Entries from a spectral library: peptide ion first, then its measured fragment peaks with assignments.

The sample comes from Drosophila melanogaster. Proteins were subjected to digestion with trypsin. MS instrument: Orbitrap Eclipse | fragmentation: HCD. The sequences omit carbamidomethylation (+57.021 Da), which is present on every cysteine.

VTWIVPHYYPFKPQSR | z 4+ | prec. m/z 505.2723
ion at 159.091, 143 "Imm-W"
ion at 166.061, 31
ion at 167.055, 108
ion at 170.060, 33
ion at 173.128, 140 "a(2)"
ion at 175.119, 36 "y(1)"
ion at 177.112, 71
ion at 181.615, 26
ion at 185.165, 47
ion at 187.086, 42
ion at 188.103, 33
ion at 201.123, 71 "b(2)"
ion at 207.124, 20
ion at 212.102, 14
ion at 213.160, 20
ion at 217.133, 18
ion at 221.138, 15
ion at 228.134, 22
ion at 233.164, 74
ion at 235.119, 193
ion at 239.094, 18
ion at 244.134, 37 "y(4)++"
ion at 255.149, 37
ion at 260.139, 87
ion at 261.160, 19
ion at 270.124, 18
ion at 272.176, 162
ion at 273.135, 17
ion at 281.052, 37
ion at 282.051, 17
ion at 283.049, 43
ion at 288.134, 95
ion at 299.062, 165
ion at 299.140, 14
ion at 300.171, 77
ion at 301.059, 192
ion at 301.130, 32
ion at 334.187, 19 "internal-VPH"
ion at 344.976, 29
ion at 346.973, 41
ion at 359.030, 17
ion at 361.026, 47
ion at 373.222, 19 "internal-PFK"
ion at 394.209, 16
ion at 398.183, 43 "internal-PHY"
ion at 400.985, 410
ion at 401.217, 20 "internal-TWI"
ion at 411.249, 78
ion at 415.036, 29
ion at 417.035, 137
ion at 418.995, 1000
ion at 430.242, 49 "y(7)++"
ion at 441.894, 17
ion at 446.183, 18
ion at 454.266, 33
ion at 459.234, 29
ion at 464.193, 20 "internal-HYY"
ion at 472.277, 159
ion at 473.910, 61 "y(11)+++"
ion at 487.262, 243 "y(4)"
ion at 489.055, 122
ion at 492.187, 30
ion at 493.082, 13
ion at 511.774, 16 "y(8)++"
ion at 512.275, 24
ion at 526.272, 13
ion at 532.324, 31
ion at 533.327, 33
ion at 561.245, 44 "internal-PHYY"
ion at 593.306, 31 "y(9)++"
ion at 601.312, 15
ion at 613.341, 16
ion at 615.355, 36 "y(5)"
ion at 647.371, 23
ion at 657.366, 24
ion at 661.835, 99 "y(10)++"
ion at 666.827, 14
ion at 667.329, 25
ion at 701.391, 36
ion at 701.859, 18
ion at 710.361, 231 "y(11)++"
ion at 710.863, 241 "y(11)++ 13C"
ion at 745.417, 74
ion at 747.414, 35
ion at 748.416, 100
ion at 750.389, 34
ion at 759.896, 43 "y(12)++"
ion at 760.397, 52 "y(12)++ 13C"
ion at 762.423, 28 "y(6)"
ion at 779.385, 13
ion at 789.443, 68
ion at 816.435, 22 "y(13)++"
ion at 816.937, 26 "y(13)++ 13C"
ion at 833.470, 63 "b(7)"
ion at 859.476, 238 "y(7)"
ion at 877.494, 40
ion at 942.453, 19
ion at 1022.538, 116 "y(8)"
ion at 1185.603, 118 "y(9)"
ion at 1323.661, 21
Probability: 99%

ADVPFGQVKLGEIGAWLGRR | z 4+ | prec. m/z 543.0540
ion at 159.076, 76 "a(2)"
ion at 159.091, 51 "Imm-W"
ion at 173.080, 57
ion at 175.119, 246 "y(1)"
ion at 177.112, 143
ion at 183.112, 51
ion at 186.087, 52
ion at 187.071, 164 "b(2)"
ion at 187.107, 62
ion at 189.148, 170
ion at 195.122, 76
ion at 199.096, 91
ion at 200.139, 258
ion at 201.123, 98
ion at 216.134, 54
ion at 217.133, 250
ion at 221.058, 66
ion at 221.138, 47
ion at 228.134, 119
ion at 240.133, 72
ion at 243.122, 77
ion at 245.128, 110
ion at 261.133, 69
ion at 264.174, 104
ion at 282.181, 48
ion at 283.140, 98
ion at 286.140, 71 "b(3)"
ion at 287.149, 68
ion at 302.149, 43 "internal-PFG"
ion at 305.159, 67
ion at 316.100, 56
ion at 333.155, 57 "internal-FGQ"
ion at 352.235, 49
ion at 375.202, 71
ion at 396.222, 46
ion at 406.758, 332
ion at 430.208, 112 "internal-PFGQ"
ion at 444.222, 49
ion at 463.300, 636
ion at 464.777, 129 "y(8)++"
ion at 471.770, 151 "y(17)++++"
ion at 472.021, 145 "y(17)++++ 13C"
ion at 489.910, 44
ion at 493.316, 89
ion at 493.515, 44
ion at 499.277, 60
ion at 500.307, 54
ion at 506.191, 98
ion at 510.314, 96
ion at 522.638, 46
ion at 527.344, 500
ion at 529.276, 51 "internal-PFGQV"
ion at 539.122, 72
ion at 539.323, 146
ion at 547.317, 162 "y(15)+++"
ion at 547.651, 245 "y(15)+++ 13C"
ion at 551.858, 75
ion at 557.809, 163 "y(10)++"
ion at 562.865, 439
ion at 563.367, 463
ion at 579.617, 62
ion at 579.865, 55
ion at 596.340, 311 "y(16)+++"
ion at 605.257, 68
ion at 611.888, 43
ion at 614.351, 201 "y(11)++"
ion at 614.805, 54
ion at 619.409, 188
ion at 619.909, 229
ion at 623.015, 55
ion at 623.316, 138
ion at 623.817, 178
ion at 628.690, 605 "y(17)+++"
ion at 629.025, 1000 "y(17)+++ 13C"
ion at 645.090, 56
ion at 666.362, 65
ion at 671.853, 43
ion at 678.398, 236 "y(12)++"
ion at 678.770, 75
ion at 679.107, 113
ion at 679.857, 345
ion at 702.120, 55
ion at 702.453, 302
ion at 722.904, 54
ion at 727.930, 196 "y(13)++"
ion at 735.473, 84
ion at 736.400, 126
ion at 736.900, 207
ion at 778.490, 124
ion at 791.961, 58 "y(14)++"
ion at 792.462, 78 "y(14)++ 13C"
ion at 793.438, 63
ion at 795.488, 49
ion at 796.502, 54
ion at 811.958, 74 "y(15)-NH3++"
ion at 813.510, 45
ion at 820.470, 524 "y(15)++"
ion at 885.994, 48
ion at 894.004, 218 "y(16)++"
ion at 980.616, 43
Probability: 99%

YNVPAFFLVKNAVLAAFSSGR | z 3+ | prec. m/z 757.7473
ion at 159.091, 299
ion at 159.113, 99
ion at 169.097, 71
ion at 171.112, 129
ion at 173.128, 115
ion at 175.119, 151 "y(1)"
ion at 181.097, 112
ion at 183.113, 89
ion at 185.128, 70
ion at 185.165, 70
ion at 187.086, 236
ion at 187.108, 81
ion at 187.144, 103
ion at 193.096, 70
ion at 199.107, 172
ion at 199.180, 123
ion at 201.123, 162
ion at 205.522, 75
ion at 215.138, 112
ion at 216.113, 242
ion at 221.084, 112
ion at 225.043, 76
ion at 227.201, 186
ion at 228.134, 88
ion at 231.122, 78
ion at 233.092, 121
ion at 239.094, 218
ion at 244.108, 467
ion at 244.165, 129
ion at 246.181, 71
ion at 250.118, 157 "a(2)"
ion at 256.203, 68
ion at 258.146, 80
ion at 258.161, 74
ion at 261.087, 178 "b(2)-NH3"
ion at 263.237, 67
ion at 278.114, 1000 "b(2)"
ion at 281.052, 152
ion at 284.198, 91 "internal-AVL"
ion at 285.155, 75 "internal-NAV"
ion at 294.182, 154
ion at 299.062, 755
ion at 312.191, 124
ion at 316.166, 79 "internal-PAF"
ion at 337.274, 151
ion at 340.690, 75
ion at 343.012, 70
ion at 355.070, 240
ion at 355.284, 481
ion at 359.029, 426
ion at 406.204, 95 "y(4)"
ion at 415.036, 280
ion at 429.088, 257
ion at 463.233, 129 "internal-PAFF"
ion at 479.337, 200
ion at 482.297, 95
ion at 483.217, 89
ion at 495.331, 73
ion at 497.310, 105
ion at 497.346, 459
ion at 503.106, 146
ion at 545.729, 83
ion at 553.273, 143 "y(5)"
ion at 556.318, 135
ion at 576.317, 214 "internal-PAFFL"
ion at 624.308, 292 "y(6)"
ion at 631.800, 87
ion at 632.305, 91
ion at 634.422, 97
ion at 653.149, 74
ion at 675.388, 215 "internal-PAFFLV"
ion at 684.382, 166
ion at 695.345, 278 "y(7)"
ion at 764.470, 78
ion at 783.447, 250
ion at 790.440, 113 "y(15)++"
ion at 808.432, 338 "y(8)"
ion at 864.500, 93
ion at 868.489, 122
ion at 907.494, 126 "y(9)"
ion at 925.521, 109
ion at 933.534, 138
ion at 948.029, 748 "y(18)++"
ion at 952.533, 94
ion at 978.538, 95 "y(10)"
ion at 998.066, 94
ion at 1077.584, 100
ion at 1078.484, 226
ion at 1092.574, 274 "y(11)"
ion at 1102.644, 98
ion at 1105.577, 226
ion at 1162.126, 145
ion at 1219.161, 91
ion at 1220.669, 290 "y(12)"
ion at 1231.694, 173
ion at 1244.712, 102
ion at 1262.608, 109
ion at 1269.686, 111
ion at 1319.739, 217 "y(13)"
ion at 1865.157, 82
Probability: 99%